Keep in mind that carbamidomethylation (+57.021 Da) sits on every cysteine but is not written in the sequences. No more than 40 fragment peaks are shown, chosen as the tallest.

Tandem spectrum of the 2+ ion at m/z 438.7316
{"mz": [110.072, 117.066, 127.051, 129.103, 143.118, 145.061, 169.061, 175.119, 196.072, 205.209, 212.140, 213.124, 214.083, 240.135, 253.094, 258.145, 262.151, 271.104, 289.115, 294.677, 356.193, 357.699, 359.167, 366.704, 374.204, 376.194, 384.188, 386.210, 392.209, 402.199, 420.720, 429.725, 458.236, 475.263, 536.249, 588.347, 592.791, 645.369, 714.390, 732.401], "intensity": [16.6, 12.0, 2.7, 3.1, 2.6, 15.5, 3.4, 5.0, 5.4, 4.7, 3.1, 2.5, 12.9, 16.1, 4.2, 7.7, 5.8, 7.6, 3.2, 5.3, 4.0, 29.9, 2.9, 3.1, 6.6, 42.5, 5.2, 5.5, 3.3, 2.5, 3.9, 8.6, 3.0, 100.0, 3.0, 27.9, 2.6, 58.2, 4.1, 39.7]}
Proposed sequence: GSSGLVNSR - confident, 99%
Mods: none; Chemical formula: C34H61N13O14; Precursor error: +2.9 ppm; Share of listed intensity explained: 86%; Bond coverage: 7 of 8; Protein's organism: Homo sapiens; Observed mass: 875.449 Da
Annotation: a2 at 117.07, b2-18 at 127.05, b2 at 145.06, y1 at 175.12, b3-18 at 214.08, SGL-18 internal at 240.14, SGL internal at 258.15, y2 at 262.15, b4-18 at 271.10, b4 at 289.12, y5^2 at 294.68, y7-18^2 at 357.70, y3-17 at 359.17, y7^2 at 366.70, a5 at 374.20, y3 at 376.19, b5-18 at 384.19, b5 at 402.20, prec-18^2 at 429.73, y4-17 at 458.24, y4 at 475.26, y5 at 588.35, y6 at 645.37, y7-18 at 714.39, y7 at 732.40

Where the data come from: Source organism: Homo sapiens. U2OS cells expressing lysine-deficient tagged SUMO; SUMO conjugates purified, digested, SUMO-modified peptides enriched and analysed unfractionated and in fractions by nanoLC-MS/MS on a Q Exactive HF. Conditions of this sample: strain: U2OS; material: cells; method: Q Exactive HF; fraction: F1. Digested with trypsin. The method of fragmentation was HCD.